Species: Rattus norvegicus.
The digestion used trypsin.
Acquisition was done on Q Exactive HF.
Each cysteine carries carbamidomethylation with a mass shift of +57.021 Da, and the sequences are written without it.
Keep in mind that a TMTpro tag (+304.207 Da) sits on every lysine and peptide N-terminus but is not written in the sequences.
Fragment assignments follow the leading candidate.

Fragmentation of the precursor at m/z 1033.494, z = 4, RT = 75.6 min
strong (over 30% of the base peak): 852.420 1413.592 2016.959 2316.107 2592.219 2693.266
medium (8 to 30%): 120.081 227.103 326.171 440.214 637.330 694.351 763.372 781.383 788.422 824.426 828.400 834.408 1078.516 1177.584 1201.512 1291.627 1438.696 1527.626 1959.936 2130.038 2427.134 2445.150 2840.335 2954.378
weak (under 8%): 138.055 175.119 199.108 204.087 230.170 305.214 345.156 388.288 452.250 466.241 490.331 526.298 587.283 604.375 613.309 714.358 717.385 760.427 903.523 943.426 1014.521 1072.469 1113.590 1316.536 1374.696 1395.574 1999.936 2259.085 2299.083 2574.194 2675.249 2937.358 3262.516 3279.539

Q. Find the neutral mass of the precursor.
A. Subtract 1.00728 from the m/z and multiply the result by 4: 4129.947 Da.

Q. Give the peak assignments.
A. 175.119 y_1 +R, 466.241 y_3 +YQ, 613.309 y_4 +F, 714.358 y_5 +T, 828.400 y_6 +N, 943.426 y_7 +D, 1072.469 y_8 +E, 1201.512 y_9 +E, 1316.536 y_10 +D, 1413.592 y_11 +P, 1527.626 y_12 +N, 1959.936 y_13 +K, 2016.959 y_14 +G, 2130.038 y_15 +I, 2259.085 y_16 +E, 2316.107 y_17 +G, 2445.150 y_18 +E, 2592.219 y_19 +F, 2693.266 y_20 +T, 2840.335 y_21 +F, 2954.378 y_22 +N, 3279.539 y_25 +PEV, 452.250 b_1 +M[+15.9949], 637.330 b_3 +GQ, 694.351 b_4 +G, 781.383 b_5 +S, 852.420 b_6 +A, 1078.516 b_8 +PE, 1177.584 b_9 +V, 1291.627 b_10 +N, 1438.696 b_11 +F, 1395.574 y_11-H2O, 1999.936 y_14-NH3, 2299.083 y_17-NH3, 2427.134 y_18-H2O, 2574.194 y_19-H2O, 2675.249 y_20-H2O, 2937.358 y_22-NH3, 3262.516 y_25-NH3, 717.385 b_5-CH4SO, 763.372 b_5-H2O, 788.422 b_6-CH4SO, 834.408 b_6-H2O, 1014.521 b_8-CH4SO, 1113.590 b_9-CH4SO, 1374.696 b_11-CH4SO, 824.426 a_6, 199.108 int(PE-CO), 227.103 int(PE), 326.171 int(PEV), 440.214 int(PEVN), 490.331 int(GK), 587.283 int(PEVNF), 604.375 int(GKN), 120.081 F immonium, 305.214 tag ion

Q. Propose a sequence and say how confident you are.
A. M[+15.9949]GQGSAPEVNFTFEGEIGKNPDEEDNTFYQR
Probability correct: 99%

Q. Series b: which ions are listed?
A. b1, b3, b4, b5, b6, b8, b9, b10 and b11.

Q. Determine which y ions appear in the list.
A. y1, y3, y4, y5, y6, y7, y8, y9, y10, y11, y12, y13, y14, y15, y16, y17, y18, y19, y20, y21, y22 and y25.

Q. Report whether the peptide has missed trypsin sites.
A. Cleavage was missed after K19, for a total of 1.

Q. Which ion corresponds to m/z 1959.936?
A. The peak at m/z 1959.936 comes from y_13, that is, the last 13 residues (KNPDEEDNTFYQR), charge 1+.